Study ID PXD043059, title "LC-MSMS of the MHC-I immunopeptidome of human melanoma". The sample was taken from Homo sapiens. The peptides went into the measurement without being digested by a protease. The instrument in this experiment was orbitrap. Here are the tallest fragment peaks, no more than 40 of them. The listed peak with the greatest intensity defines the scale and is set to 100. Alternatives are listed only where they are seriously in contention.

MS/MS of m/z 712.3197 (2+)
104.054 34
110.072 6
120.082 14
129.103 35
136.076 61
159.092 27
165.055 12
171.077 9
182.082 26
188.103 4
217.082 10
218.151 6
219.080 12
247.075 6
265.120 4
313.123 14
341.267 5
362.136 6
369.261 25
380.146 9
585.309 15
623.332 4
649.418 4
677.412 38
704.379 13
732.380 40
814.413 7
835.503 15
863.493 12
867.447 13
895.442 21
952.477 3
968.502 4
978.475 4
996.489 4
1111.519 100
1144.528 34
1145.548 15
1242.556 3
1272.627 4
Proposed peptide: ATRQQFYTDMY (0.99)
Modifications: none; Molecular formula: C63H90N16O20S; Theoretical neutral mass: 1422.6238 Da; Precursor error: +0.7 ppm; Matched intensity: 59%; Cleavages seen: 6 of 10; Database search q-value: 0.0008; Observed mass: 1422.625 Da
Explained peaks: y1 (182.082); y2 (313.123); b5 (585.309); b6 (732.380); b7 (895.442); b8 (996.489); b9 (1111.519); b10 (1242.556); b8-18 (978.475); a7 (867.447); a8 (968.502); internal TD (217.082); internal DM-28 (219.080); internal DM (247.075); internal YT (265.120); internal YTD-18 (362.136); internal YTD (380.146); immonium M (104.054); immonium F (120.082); immonium Y (136.076)